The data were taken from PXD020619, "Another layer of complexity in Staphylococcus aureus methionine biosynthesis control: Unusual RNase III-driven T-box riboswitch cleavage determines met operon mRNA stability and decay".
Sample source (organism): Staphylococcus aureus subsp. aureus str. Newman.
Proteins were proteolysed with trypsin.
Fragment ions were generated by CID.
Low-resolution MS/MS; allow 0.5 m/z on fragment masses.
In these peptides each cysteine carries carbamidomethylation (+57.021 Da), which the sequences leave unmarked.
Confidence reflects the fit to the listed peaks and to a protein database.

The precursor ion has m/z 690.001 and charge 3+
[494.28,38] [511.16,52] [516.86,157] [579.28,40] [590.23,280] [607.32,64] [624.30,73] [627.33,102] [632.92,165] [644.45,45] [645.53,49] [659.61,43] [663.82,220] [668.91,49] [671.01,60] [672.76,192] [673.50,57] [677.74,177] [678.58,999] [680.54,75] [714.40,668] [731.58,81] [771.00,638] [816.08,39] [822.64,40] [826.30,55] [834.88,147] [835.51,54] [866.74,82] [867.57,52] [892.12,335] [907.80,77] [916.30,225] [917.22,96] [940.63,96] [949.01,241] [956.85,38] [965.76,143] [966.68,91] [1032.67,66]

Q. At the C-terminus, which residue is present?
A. R (arginine).

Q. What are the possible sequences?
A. GNNNQITFFPLQENEHR[+10.0083]
Est. probability: 0.99

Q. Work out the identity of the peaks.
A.
1032.67 → y8
516.86 → y8 2+
590.23 → y9 2+
663.82 → y10 2+
714.40 → y11 2+
771.00 → y12 2+
834.88 → y13 2+
892.12 → y14 2+
949.01 → y15 2+
511.16 → b5-NH3

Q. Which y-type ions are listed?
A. y8, y9, y10, y11, y12, y13, y14 and y15.

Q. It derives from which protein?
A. N5-carboxyaminoimidazole ribonucleotide synthase (purK, Q99V32), residues 199 to 215.